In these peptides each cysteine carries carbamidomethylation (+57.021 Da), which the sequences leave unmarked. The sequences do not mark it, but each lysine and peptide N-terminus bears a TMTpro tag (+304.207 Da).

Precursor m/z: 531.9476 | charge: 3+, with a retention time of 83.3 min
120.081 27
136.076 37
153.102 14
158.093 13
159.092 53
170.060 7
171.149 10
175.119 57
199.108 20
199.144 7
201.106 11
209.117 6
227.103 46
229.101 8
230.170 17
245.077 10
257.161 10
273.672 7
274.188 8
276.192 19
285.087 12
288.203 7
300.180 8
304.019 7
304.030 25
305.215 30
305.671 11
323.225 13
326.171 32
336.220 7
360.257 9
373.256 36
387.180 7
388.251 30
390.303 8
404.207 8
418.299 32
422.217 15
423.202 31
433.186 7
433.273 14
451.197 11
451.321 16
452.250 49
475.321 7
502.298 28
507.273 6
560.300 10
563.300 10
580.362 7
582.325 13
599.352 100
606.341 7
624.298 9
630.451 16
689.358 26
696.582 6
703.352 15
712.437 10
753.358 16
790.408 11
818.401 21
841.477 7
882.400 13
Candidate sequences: {"M[+15.9949]WDELPEVVR": 0.99}
Modified residues: oxidation on M1
Theoretical neutral mass: 1592.8193 Da
Precursor error: +1.0 ppm
Share of listed intensity explained: 46%
Bond coverage: 8 of 9
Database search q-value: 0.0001
Species: Rattus norvegicus
Residues whose order the peaks leave open: W2-D3
Identified fragments:
120.081 27 n/a
136.076 37 n/a
153.102 14 n/a
158.093 13 y1-NH3
159.092 53 imm(W)
170.060 7 n/a
171.149 10 n/a
175.119 57 y1
199.108 20 n/a
199.144 7 n/a
201.106 11 n/a
209.117 6 n/a
227.103 46 n/a
229.101 8 n/a
230.170 17 n/a
245.077 10 n/a
257.161 10 y2-NH3
273.672 7 n/a
274.188 8 y2
276.192 19 n/a
285.087 12 n/a
288.203 7 n/a
300.180 8 y5^2+
304.019 7 n/a
304.030 25 n/a
305.215 30 tag ion
305.671 11 n/a
323.225 13 n/a
326.171 32 int(PEV)
336.220 7 n/a
360.257 9 n/a
373.256 36 y3
387.180 7 n/a
388.251 30 n/a
390.303 8 n/a
404.207 8 n/a
418.299 32 n/a
422.217 15 n/a
423.202 31 n/a
433.186 7 n/a
433.273 14 n/a
451.197 11 n/a
451.321 16 n/a
452.250 49 b1
475.321 7 n/a
502.298 28 y4
507.273 6 n/a
560.300 10 n/a
563.300 10 n/a
580.362 7 n/a
582.325 13 y5-NH3
599.352 100 y5
606.341 7 n/a
624.298 9 n/a
630.451 16 n/a
689.358 26 b3-CH4SO
696.582 6 n/a
703.352 15 n/a
712.437 10 y6
753.358 16 b3
790.408 11 n/a
818.401 21 b4-CH4SO
841.477 7 y7
882.400 13 b4

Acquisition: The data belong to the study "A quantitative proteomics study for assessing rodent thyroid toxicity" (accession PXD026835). Sample: Rattus norvegicus. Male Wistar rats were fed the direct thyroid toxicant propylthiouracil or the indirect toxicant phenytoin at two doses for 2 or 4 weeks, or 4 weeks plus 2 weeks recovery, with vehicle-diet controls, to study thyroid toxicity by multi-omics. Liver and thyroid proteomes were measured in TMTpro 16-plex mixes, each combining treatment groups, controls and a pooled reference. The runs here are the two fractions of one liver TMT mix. Experimental condition: strain: Wistar (RjHan:WI), male; material: liver; fraction: 2. Digestion enzyme: trypsin. Spectra from Q Exactive HF, fragmentation method HCD.